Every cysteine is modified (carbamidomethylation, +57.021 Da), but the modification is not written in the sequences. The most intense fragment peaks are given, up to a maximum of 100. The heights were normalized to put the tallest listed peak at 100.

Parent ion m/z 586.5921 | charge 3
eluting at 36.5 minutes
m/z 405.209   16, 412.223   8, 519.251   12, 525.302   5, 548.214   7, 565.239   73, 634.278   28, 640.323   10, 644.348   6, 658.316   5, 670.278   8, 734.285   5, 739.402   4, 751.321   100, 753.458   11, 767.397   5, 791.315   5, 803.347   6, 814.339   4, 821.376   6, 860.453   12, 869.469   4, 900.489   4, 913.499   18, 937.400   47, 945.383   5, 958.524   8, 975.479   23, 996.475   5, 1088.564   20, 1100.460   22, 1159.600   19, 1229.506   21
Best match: GETLQEYWWCTER (prob. 99%)
Modifications: only the fixed ones; Elemental formula: C78H108N20O25S; Mass error: +1.7 ppm; Bonds covered: 6 of 12; Observed mass: 1756.754 Da
Annotated peaks: 751.321: y5; 565.239: y4; 937.400: y6; 1100.460: y7; 1229.506: y8; 405.209: y3; 670.278: y9-H2O(2+); 548.214: y4-NH3; 803.347: b7-H2O; 821.376: b7; 734.285: y5-NH3; 658.316: b6
Looks chimeric with: FLPDKAIDLIDEAGSR/3 at m/z 587.31, with 519.251: y5; 634.278: y6; 860.453: y8; 900.489: b8; 975.479: y9; 1088.564: y10; 1159.600: y11

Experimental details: The sample originates from Arabidopsis thaliana. The protease here was trypsin. Measured on Q Exactive.